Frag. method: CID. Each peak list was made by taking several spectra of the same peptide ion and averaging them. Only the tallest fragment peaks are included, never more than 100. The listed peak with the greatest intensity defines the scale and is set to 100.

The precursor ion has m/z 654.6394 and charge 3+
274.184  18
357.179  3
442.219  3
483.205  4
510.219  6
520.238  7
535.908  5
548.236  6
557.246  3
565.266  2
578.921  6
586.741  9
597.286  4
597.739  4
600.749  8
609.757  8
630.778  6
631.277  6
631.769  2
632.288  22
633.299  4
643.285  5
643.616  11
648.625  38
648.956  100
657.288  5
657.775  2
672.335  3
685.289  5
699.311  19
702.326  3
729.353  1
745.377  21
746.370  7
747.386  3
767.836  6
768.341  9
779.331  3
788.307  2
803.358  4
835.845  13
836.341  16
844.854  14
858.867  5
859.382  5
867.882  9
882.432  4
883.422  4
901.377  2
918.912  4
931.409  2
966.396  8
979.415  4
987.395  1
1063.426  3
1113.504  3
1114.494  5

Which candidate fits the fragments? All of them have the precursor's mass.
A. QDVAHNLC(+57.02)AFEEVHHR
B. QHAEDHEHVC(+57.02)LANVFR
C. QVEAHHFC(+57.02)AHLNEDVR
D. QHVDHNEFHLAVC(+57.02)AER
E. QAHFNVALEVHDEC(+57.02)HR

C
b and y ions matched in the spectrum: 1 for A, 0 for B, 15 for C, 0 for D and 1 for E.

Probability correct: 99%
Peak labels:
274.184,y2
357.179,b3
535.908,y13+++
548.236,b5-NH3
557.246,y9++
565.266,b5
578.921,y14+++
600.749,b10-NH3++
630.778,y10++
631.277,y10++ isotope
631.769,y10++ 2nd isotope
632.288,y5
633.299,y5 isotope
648.625,precursor-H2O+++
648.956,precursor-NH3+++
657.288,b11-NH3++
685.289,b6-NH3
699.311,y11++
702.326,b6
745.377,y6
746.370,y6 isotope
747.386,y6 2nd isotope
767.836,y12++
768.341,y12++ isotope
803.358,y13++
835.845,b14-H2O++
836.341,b14-NH3++
844.854,b14++
858.867,y14-H2O++
859.382,y14-NH3++
867.882,y14++
882.432,y7
883.422,y7 isotope
1063.426,b9-NH3
1113.504,y9